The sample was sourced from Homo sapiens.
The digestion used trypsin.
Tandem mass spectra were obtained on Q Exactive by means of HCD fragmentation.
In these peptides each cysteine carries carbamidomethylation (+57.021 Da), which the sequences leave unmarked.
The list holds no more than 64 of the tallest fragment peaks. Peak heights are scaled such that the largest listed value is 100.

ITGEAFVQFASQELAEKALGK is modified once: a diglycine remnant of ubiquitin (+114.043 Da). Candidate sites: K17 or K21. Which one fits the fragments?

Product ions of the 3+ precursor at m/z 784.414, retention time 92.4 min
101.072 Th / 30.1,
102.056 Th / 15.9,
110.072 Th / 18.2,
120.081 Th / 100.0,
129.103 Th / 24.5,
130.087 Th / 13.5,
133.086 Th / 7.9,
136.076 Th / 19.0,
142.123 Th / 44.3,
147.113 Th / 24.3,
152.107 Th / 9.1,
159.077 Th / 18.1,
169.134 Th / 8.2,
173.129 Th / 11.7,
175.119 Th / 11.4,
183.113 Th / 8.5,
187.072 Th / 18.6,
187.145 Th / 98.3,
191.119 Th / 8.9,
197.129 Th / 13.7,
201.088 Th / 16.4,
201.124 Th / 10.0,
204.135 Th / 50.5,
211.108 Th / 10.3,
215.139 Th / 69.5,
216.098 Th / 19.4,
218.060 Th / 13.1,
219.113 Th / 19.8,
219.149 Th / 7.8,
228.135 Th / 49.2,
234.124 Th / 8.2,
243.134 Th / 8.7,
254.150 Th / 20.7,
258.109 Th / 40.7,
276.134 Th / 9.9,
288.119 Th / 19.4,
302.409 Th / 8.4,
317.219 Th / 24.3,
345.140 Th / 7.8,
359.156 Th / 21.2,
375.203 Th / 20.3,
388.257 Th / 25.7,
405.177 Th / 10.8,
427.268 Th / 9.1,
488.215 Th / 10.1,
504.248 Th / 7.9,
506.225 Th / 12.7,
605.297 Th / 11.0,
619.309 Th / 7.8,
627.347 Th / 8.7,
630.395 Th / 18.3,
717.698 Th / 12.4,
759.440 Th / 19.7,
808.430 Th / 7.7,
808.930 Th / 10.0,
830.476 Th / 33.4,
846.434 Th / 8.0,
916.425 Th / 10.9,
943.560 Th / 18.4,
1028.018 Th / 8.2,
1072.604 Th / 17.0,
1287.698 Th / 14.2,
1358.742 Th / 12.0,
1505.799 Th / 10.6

Localization to K17 is in line with y1 at 147.113, y2 at 204.135 and y4 at 388.257; localization to K21 is not. The modification is located at K17, i.e. ITGEAFVQFASQELAEK(+114.04)ALGK.

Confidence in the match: 0.99
What each peak is: 101.072 (imm(Q)), 102.056 (imm(E)), 120.081 (imm(F)), 129.103 (y1-H2O), 130.087 (y1-NH3), 147.113 (y1), 159.077 (internal TG), 187.072 (internal GE), 187.145 (a2), 191.119 (internal AF-CO), 197.129 (b2-H2O), 201.088 (internal EA), 204.135 (y2), 215.139 (b2), 216.098 (internal SQ), 219.113 (internal AF), 228.135 (internal VQ), 243.134 (internal EL), 254.150 (b3-H2O), 258.109 (internal QE), 276.134 (internal QF), 288.119 (internal TGE), 317.219 (y3), 345.140 (internal SQE), 359.156 (internal TGEA), 375.203 (internal FVQ), 388.257 (y4), 405.177 (internal GEAF), 427.268 (internal K(+114.04)AL), 619.309 (b6), 630.395 (y5), 759.440 (y6), 808.430 (y14-H2O^2), 808.930 (y14-H2O^2+i), 830.476 (y7), 846.434 (b8), 943.560 (y8), 1072.604 (y9), 1287.698 (y11), 1358.742 (y12), 1505.799 (y13)